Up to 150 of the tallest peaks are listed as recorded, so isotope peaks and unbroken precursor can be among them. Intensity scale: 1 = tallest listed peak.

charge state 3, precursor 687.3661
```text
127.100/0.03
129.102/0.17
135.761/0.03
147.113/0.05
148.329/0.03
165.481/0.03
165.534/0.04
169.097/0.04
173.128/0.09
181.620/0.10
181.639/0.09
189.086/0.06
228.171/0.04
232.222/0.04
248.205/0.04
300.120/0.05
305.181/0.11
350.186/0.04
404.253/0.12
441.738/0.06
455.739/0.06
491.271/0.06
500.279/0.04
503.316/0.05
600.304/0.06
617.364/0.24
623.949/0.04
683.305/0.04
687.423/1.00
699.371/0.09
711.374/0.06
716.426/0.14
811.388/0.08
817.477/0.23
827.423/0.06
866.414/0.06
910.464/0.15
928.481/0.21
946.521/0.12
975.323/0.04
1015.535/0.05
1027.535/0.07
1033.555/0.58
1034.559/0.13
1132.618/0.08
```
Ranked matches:
1. VKEGGLDQTVSETVNVVASK - 0.99
Modified residues: none
Theoretical neutral mass: 2059.0797 Da
Matched intensity: 56%
Bonds covered: 13 of 19
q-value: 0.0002
Measured neutral mass: 2059.076 Da
Ion assignments:
147.11,y1 +K
305.18,y3 +AS
404.25,y4 +V
503.32,y5 +V
617.36,y6 +N
716.43,y7 +V
817.48,y8 +T
946.52,y9 +E
1033.56,y10 +S
1132.62,y11 +V
228.17,b2 +VK
699.37,b7
350.19,b7^2
827.42,b8 +Q
928.48,b9 +T
1027.54,b10 +V
129.10,y1-H2O
1015.54,y10-H2O
910.46,b9-H2O
455.74,b9-H2O^2
1034.56,y10 M+1

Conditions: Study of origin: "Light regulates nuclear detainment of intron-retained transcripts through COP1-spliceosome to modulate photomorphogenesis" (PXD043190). Sample organism: Arabidopsis thaliana. Sample conditions: genotype: DCS3 overexpression (HA tag); treatment: immunoprecipitation bait DCS3 (HA tag). The proteins had been digested by trypsin. Fragmentation by HCD; spectra measured on Orbitrap Fusion.